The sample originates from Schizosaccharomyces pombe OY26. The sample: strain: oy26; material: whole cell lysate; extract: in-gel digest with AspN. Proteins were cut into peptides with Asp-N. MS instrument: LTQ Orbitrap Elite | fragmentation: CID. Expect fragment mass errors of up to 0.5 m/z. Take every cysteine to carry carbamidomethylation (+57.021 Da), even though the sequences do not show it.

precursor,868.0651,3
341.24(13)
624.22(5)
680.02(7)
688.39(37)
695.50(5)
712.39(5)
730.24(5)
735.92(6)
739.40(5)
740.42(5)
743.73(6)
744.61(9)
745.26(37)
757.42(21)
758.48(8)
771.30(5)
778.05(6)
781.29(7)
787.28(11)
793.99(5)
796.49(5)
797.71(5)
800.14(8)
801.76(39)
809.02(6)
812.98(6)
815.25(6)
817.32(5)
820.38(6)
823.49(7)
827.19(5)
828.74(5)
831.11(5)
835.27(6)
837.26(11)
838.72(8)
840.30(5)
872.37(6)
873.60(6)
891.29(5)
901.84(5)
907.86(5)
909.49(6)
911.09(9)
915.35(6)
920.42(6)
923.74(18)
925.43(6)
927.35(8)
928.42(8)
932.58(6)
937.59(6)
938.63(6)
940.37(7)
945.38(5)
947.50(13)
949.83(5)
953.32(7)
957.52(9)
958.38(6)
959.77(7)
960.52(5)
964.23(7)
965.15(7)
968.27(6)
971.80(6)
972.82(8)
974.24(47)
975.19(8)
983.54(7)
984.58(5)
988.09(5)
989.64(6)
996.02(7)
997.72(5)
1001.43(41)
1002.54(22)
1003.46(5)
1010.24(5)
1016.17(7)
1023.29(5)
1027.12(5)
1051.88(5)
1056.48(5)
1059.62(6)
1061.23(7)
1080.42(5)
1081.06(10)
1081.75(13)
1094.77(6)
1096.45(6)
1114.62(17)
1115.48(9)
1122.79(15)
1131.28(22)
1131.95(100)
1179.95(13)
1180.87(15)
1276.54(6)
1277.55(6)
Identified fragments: 341.24 is y3 +PPK; 757.42 is y7; 872.37 is y8 +D; 1001.43 is y9 +E; 1114.62 is y10 +L; 688.39 is b12++; 745.26 is b13++ +I; 801.76 is b14++ +L; 923.74 is b16++ +ED; 1081.06 is b19++ +PSM; 1131.95 is b20++ +T; 1122.79 is y20++ or b20-H2O++; 1179.95 is b21++ or y21++; 758.48 is y7 isotope; 1002.54 is y9 isotope; 1115.48 is y10 isotope
Best match: DENIVHCSYEAGILEDPSMTPPK
Chance of being right: 0.99
Mods: only the fixed ones
Elemental formula: C111H172N28O40S2
Explained intensity: 41%
Bonds covered: 7 of 22
Organism: Schizosaccharomyces pombe
Precursor neutral mass: 2601.173 Da
Residues the ladder does not order: D1-G12, P17-M19, P21-K23